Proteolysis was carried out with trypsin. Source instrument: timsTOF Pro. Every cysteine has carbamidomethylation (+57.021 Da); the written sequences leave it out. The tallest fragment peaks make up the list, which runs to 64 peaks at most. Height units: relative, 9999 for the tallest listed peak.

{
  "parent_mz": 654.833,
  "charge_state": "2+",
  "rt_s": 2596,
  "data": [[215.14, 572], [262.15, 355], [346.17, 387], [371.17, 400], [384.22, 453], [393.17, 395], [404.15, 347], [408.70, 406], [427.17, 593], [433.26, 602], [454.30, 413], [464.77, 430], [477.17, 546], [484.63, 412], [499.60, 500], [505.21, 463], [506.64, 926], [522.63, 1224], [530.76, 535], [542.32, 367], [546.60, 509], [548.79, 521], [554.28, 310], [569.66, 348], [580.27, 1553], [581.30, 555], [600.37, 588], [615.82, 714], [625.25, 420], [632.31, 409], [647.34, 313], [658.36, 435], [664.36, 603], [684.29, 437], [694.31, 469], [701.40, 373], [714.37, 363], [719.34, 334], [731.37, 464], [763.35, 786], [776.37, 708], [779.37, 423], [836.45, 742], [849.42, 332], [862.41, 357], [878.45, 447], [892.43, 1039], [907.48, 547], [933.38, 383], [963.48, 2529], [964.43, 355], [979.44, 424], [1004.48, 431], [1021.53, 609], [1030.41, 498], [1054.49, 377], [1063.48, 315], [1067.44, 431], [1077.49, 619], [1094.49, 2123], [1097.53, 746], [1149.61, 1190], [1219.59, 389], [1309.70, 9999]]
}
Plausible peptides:
1. TLMALQASTMNK: highly likely
Molecular formula: C54H97N15O18S2; Monoisotopic mass: 1307.6577 Da; Matched intensity: 13%; Bond coverage: 5 of 11
Explained peaks: 215.14 b2; 580.27 y5; 658.36 b6; 779.37 y7; 963.48 y9; 1077.49 y10-NH3